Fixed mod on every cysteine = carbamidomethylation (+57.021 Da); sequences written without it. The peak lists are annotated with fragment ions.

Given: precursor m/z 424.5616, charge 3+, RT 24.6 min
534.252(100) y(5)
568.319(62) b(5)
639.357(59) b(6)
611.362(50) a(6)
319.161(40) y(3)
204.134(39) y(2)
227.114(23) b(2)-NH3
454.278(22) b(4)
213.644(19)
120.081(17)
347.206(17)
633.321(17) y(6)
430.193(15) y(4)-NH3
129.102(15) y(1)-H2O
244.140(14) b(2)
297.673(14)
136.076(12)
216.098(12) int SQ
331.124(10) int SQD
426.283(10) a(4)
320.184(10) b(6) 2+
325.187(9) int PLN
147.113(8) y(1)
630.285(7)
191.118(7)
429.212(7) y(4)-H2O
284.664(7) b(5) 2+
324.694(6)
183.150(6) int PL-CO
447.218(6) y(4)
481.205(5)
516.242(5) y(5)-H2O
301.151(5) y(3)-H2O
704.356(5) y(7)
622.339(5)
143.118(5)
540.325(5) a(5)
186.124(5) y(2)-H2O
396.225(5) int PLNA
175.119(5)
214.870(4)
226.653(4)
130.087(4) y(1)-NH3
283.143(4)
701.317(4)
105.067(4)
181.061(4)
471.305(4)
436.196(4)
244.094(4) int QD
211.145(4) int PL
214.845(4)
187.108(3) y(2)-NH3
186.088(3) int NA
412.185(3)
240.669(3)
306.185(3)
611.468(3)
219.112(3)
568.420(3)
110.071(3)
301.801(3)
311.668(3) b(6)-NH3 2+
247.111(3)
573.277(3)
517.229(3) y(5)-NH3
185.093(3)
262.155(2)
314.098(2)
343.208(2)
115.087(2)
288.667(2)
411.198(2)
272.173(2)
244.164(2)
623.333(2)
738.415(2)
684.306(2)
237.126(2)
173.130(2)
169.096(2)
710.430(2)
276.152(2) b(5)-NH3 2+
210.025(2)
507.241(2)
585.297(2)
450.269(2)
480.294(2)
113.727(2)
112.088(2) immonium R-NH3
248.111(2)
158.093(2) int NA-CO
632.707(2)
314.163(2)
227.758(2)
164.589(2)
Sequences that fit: {"SRPLNAVSQDGK": "very high, 99%"}
Modifications: none
Molecular formula: C52H90N18O19
Calculated mass: 1270.6630 Da
Error: +0.0 ppm
Explained intensity: 71%
Neutral mass: 1270.663 Da

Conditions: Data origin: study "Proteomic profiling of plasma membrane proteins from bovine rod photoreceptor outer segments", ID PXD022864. Species in the dataset: Bos taurus and Mus musculus. Sample details: material: retina serial section; section number: 3. Proteins were proteolysed with trypsin. These are HCD spectra acquired on Q Exactive HF.